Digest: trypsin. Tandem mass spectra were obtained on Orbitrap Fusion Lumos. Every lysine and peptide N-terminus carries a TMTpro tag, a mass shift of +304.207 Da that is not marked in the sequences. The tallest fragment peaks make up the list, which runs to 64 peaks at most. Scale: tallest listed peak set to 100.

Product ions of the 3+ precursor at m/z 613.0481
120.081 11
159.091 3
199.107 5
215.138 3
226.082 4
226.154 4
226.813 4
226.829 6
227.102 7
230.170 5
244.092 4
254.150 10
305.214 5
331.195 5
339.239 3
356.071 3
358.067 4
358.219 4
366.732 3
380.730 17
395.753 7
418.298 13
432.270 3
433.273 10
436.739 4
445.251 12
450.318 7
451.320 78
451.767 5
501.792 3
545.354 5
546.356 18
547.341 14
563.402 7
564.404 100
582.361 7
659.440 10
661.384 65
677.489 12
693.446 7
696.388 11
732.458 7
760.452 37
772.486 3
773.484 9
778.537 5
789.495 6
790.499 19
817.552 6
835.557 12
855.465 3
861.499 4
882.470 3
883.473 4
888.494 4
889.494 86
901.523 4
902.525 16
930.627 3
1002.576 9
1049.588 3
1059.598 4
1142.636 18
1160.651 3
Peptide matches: {"LENVEIGTILK": "high"}
Chemical formula: C71[13C]14H147N15[15N]4O24
Matched intensity: 63%
Precursor neutral mass: 1836.122 Da
Peaks accounted for:
120.081 11 ?
159.091 3 ?
199.107 5 ?
215.138 3 TI internal
226.082 4 EN-H2O internal
226.154 4 ?
226.813 4 ?
226.829 6 ?
227.102 7 ?
230.170 5 ?
244.092 4 EN internal
254.150 10 ?
305.214 5 intact tag
331.195 5 ?
339.239 3 ?
356.071 3 ?
358.067 4 ?
358.219 4 ?
366.732 3 ?
380.730 17 ?
395.753 7 ?
418.298 13 b1
432.270 3 ?
433.273 10 ?
436.739 4 ?
445.251 12 ?
450.318 7 ?
451.320 78 y1
451.767 5 ?
501.792 3 ?
545.354 5 ?
546.356 18 ?
547.341 14 b2
563.402 7 ?
564.404 100 y2
582.361 7 ?
659.440 10 ?
661.384 65 b3
677.489 12 y3
693.446 7 ?
696.388 11 ?
732.458 7 a4
760.452 37 b4
772.486 3 ?
773.484 9 ?
778.537 5 y4
789.495 6 ?
790.499 19 ?
817.552 6 y5-H2O
835.557 12 y5
855.465 3 ?
861.499 4 a5
882.470 3 ?
883.473 4 ?
888.494 4 ?
889.494 86 b5
901.523 4 ?
902.525 16 ?
930.627 3 y6-H2O
1002.576 9 b6
1049.588 3 ?
1059.598 4 b7
1142.636 18 b8-H2O
1160.651 3 b8
Probable co-eluting peptide: QLLNEFPELK, charge 3, m/z 613.70; its peaks: b2 546.356, b3 659.440, y3 693.446, b4 773.484, y4 790.499, b5 902.525, b6 1049.588